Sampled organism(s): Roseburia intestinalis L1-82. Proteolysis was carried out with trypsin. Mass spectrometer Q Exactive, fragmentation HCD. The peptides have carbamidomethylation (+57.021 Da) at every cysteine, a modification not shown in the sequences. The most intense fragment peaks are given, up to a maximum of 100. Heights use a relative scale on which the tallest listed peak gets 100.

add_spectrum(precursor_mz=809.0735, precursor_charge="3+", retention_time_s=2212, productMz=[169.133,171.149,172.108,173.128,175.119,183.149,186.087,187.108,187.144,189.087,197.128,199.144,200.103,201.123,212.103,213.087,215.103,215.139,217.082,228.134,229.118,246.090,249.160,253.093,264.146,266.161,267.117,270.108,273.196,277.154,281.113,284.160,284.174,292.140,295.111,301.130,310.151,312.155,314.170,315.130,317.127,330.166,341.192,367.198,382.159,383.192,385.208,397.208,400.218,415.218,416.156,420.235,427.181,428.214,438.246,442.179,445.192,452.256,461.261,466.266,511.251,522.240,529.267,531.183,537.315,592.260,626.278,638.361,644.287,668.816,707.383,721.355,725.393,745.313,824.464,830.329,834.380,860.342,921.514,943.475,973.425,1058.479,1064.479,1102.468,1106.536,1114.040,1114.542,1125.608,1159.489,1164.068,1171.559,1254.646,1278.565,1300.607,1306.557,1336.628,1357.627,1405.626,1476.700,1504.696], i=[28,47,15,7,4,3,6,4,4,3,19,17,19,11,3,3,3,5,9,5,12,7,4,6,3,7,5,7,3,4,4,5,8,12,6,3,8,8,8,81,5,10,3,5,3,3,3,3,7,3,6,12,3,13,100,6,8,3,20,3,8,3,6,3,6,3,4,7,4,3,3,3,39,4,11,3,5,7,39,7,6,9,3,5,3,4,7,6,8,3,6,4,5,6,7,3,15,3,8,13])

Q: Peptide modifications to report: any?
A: No, none to report.

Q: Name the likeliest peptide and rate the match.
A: VVDTLDYHDIEGFPVSTVPGHK
How sure: confident

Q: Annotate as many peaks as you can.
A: 169.133 internal PV-CO, 171.149 a2, 173.128 internal TV-CO, 187.108 internal VS, 187.144 internal TL-CO, 189.087 internal ST, 197.128 internal PV, 199.144 b2, 201.123 internal TV, 215.103 internal VD, 215.139 internal TL, 217.082 internal DT, 229.118 internal LD, 253.093 internal HD, 266.161 y2-H2O, 284.160 internal PVS, 284.174 y2, 292.140 internal PGH, 301.130 internal YH, 312.155 internal DTL-H2O, 314.170 b3, 330.166 internal DTL, 341.192 y3, 385.208 internal PVST, 397.208 b4-H2O, 415.218 b4, 416.156 internal DYH, 420.235 y4-H2O, 438.246 y4, 445.192 internal DTLD, 452.256 y9-H2O(2+), 461.261 y9(2+), 531.183 internal DYHD, 537.315 y5, 638.361 y6, 707.383 y7-H2O, 725.393 y7, 824.464 y8, 921.514 y9, 1058.479 b9, 1114.040 y20(2+), 1114.542 y20(2+) 13C, 1125.608 y11, 1171.559 b10, 1254.646 y12, 1300.607 b11, 1357.627 b12, 1476.700 a13, 1504.696 b13

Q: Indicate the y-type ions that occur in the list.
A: y2, y3, y4, y5, y6, y7, y8, y9, y11, y12 and y20.

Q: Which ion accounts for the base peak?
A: Ion: y4. m/z: 438.246. Corresponds to the last 4 residues (PGHK), charge 1+.

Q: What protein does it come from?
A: Purine nucleoside phosphorylase (ROSINTL182_06062, C7G838), residues 44 to 65; number of other genes with the same peptide: 1.

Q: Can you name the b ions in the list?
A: b2, b3, b4, b9, b10, b11, b12 and b13.